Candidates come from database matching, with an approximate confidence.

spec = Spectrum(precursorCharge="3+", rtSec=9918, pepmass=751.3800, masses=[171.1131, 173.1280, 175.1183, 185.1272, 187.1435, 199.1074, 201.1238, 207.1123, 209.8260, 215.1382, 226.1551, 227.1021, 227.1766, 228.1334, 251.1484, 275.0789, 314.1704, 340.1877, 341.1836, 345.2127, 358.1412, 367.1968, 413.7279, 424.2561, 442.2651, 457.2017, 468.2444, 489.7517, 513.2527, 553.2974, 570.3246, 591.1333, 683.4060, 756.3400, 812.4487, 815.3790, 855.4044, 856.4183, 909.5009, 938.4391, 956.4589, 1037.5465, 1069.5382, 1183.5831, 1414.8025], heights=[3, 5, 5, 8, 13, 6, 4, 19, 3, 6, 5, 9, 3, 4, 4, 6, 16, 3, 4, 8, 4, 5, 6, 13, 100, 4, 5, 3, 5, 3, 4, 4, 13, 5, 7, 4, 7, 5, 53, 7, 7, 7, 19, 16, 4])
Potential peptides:
- KFTTM[Oxidation]MVTLNC[Carbamidomethyl]PELQPPTK: 0.50
- KFTTMM[Oxidation]VTLNC[Carbamidomethyl]PELQPPTK: 0.40
Protein's organism: Homo sapiens | Neutral mass: 2251.118 Da
Assigned peaks for the first candidate: [(171.1131, "internal PT-CO"), (173.1280, "internal VT-CO"), (187.1435, "internal TL-CO"), (199.1074, "internal PT"), (201.1238, "internal VT"), (215.1382, "internal TL"), (227.1021, "internal PE"), (228.1334, "internal LN"), (275.0789, "internal NC[Carbamidomethyl]"), (340.1877, "internal PEL"), (345.2127, "y3"), (424.2561, "y4-H2O"), (442.2651, "y4"), (468.2444, "internal PELQ"), (553.2974, "y5-NH3"), (570.3246, "y5"), (683.4060, "y6"), (756.3400, "b6"), (812.4487, "y7"), (855.4044, "b7"), (909.5009, "y8"), (956.4589, "b8"), (1069.5382, "b9"), (1183.5831, "b10")]

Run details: Sample origin: Homo sapiens. The peptides come from proteins digested with trypsin. Method used for fragmentation: HCD.